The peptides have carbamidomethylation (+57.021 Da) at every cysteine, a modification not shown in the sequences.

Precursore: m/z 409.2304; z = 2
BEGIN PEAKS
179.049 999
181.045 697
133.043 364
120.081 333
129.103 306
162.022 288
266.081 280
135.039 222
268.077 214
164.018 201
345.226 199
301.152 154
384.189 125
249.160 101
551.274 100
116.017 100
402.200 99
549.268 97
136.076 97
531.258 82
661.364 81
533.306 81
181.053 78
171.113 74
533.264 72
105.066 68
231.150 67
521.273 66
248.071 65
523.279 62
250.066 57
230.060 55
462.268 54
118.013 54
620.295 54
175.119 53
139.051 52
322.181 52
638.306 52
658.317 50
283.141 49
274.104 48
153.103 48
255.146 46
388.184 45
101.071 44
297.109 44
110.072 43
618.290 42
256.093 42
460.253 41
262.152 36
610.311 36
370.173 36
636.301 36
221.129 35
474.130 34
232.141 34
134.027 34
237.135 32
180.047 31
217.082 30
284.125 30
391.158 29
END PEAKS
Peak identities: 175.119 y1, 262.152 y2, 462.268 y4, 533.306 y5, 661.364 y6, 322.181 y6-H2O^2, 129.103 a2, 101.071 imm. Q
Peptide candidates:
1. GVQATVSR 80%
Neutral mass: 816.446 Da

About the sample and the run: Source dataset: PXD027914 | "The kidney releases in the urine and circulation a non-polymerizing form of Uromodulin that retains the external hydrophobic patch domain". Organism(s): Homo sapiens. The sample: method: Orbitrap Fusion Lumos, trypsin digest, EThcD. Digestion: trypsin. Which fragmentation method? HCD.